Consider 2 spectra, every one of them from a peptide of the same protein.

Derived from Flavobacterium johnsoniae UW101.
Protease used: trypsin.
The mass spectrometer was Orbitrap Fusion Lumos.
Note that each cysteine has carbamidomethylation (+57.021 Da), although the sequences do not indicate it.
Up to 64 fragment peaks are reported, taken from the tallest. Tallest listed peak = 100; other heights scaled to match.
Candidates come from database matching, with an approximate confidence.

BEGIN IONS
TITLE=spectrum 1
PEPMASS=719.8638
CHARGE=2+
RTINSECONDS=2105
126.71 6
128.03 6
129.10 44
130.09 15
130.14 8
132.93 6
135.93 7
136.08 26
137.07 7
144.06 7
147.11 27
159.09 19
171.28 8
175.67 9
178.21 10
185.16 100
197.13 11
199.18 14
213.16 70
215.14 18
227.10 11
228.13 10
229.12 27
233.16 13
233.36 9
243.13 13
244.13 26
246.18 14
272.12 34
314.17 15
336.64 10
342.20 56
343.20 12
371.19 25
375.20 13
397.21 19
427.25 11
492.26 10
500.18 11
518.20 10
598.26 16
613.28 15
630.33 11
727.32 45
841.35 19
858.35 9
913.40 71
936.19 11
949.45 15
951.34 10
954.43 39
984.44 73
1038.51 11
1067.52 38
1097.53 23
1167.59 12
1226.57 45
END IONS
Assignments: 147.11 -> y(1) +K, 397.21 -> y(3) +YS, 613.28 -> y(5) +SE, 727.32 -> y(6) +N, 913.40 -> y(7) +W, 984.44 -> y(8) +A, 1097.53 -> y(9) +L, 1226.57 -> y(10) +E, 213.16 -> b(2) +IV, 342.20 -> b(3) +E, 129.10 -> y(1)-H2O, 130.09 -> y(1)-NH3, 185.16 -> a(2), 215.14 -> internal EL-CO, 229.12 -> internal VE, 243.13 -> internal EL, 314.17 -> internal ELA, 136.08 -> immonium Y, 159.09 -> immonium W
Top hit: IVELAWNSEYSK
Match confidence: 0.99

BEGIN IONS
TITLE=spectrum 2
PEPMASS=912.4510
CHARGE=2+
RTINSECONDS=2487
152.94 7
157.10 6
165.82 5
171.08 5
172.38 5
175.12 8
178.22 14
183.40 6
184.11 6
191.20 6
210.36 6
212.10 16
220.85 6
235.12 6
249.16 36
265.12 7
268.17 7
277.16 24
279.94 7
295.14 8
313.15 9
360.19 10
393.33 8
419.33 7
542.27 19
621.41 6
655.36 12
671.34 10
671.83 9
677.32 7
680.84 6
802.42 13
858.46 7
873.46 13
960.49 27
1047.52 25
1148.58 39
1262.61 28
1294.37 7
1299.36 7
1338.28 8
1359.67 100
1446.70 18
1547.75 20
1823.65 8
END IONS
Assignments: 175.12 -> y(1) +R, 542.27 -> y(4) +GYF, 655.36 -> y(5) +L, 802.42 -> y(6) +F, 873.46 -> y(7) +A, 960.49 -> y(8) +S, 1047.52 -> y(9) +S, 1148.58 -> y(10) +T, 1262.61 -> y(11) +N, 1359.67 -> y(12) +P, 1446.70 -> y(13) +S, 1547.75 -> y(14) +T, 277.16 -> b(2) +LY, 671.34 -> y(12)-H2O(2+), 671.83 -> y(12)-NH3(2+), 360.19 -> b(3)-H2O, 249.16 -> a(2), 184.11 -> internal PN-CO, 212.10 -> internal PN, 265.12 -> internal YT, 295.14 -> internal PNT-H2O, 313.15 -> internal PNT
Top hit: LYTSPNTSSAFLGYFR
Match confidence: 0.99

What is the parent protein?
SH3, type 3 domain protein (Fjoh_4710, A5FAQ4).

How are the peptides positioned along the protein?
LYTSPNTSSAFLGYFR (30-45), IVELAWNSEYSK (201-212).

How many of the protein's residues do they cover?
They cover 28 of 398 residues (7%).